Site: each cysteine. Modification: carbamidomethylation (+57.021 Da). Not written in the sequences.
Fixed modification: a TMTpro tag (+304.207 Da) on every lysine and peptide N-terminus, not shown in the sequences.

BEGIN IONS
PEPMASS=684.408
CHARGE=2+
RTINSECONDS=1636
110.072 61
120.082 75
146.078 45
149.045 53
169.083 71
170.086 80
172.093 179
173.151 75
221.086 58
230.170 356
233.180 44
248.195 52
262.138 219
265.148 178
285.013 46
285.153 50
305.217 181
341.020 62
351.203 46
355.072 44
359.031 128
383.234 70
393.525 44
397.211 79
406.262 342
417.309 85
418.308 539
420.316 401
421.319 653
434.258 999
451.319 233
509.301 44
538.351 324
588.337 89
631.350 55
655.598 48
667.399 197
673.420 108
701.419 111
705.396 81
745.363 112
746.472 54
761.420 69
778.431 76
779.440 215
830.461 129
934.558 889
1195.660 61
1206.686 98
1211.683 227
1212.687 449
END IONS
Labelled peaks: y1 +K (451.319) | y2 +S (538.351) | y3 +E (667.399) | y6 +PGL (934.558) | b1 +E (434.258) | b3 +PG (588.337) | b4 +L (701.419) | b5 +E (830.461) | a1 (406.262) | a4 (673.420) | internal-PGLE (397.211) | cleaved tag (305.217)
Possible sequences:
1) EPGLESK, 0.90
Share of listed intensity explained: 41% | Bonds covered: 5 of 6 | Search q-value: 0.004

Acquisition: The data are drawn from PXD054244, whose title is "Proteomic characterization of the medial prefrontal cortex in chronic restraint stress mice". Source species: Mus musculus. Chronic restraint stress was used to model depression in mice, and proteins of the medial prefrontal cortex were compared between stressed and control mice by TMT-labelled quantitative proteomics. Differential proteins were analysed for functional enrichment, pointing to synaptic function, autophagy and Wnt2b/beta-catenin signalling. Recorded for this sample: material: medial prefrontal cortex. Proteolytic enzyme: trypsin. The mass spectrometer was Orbitrap Fusion Lumos.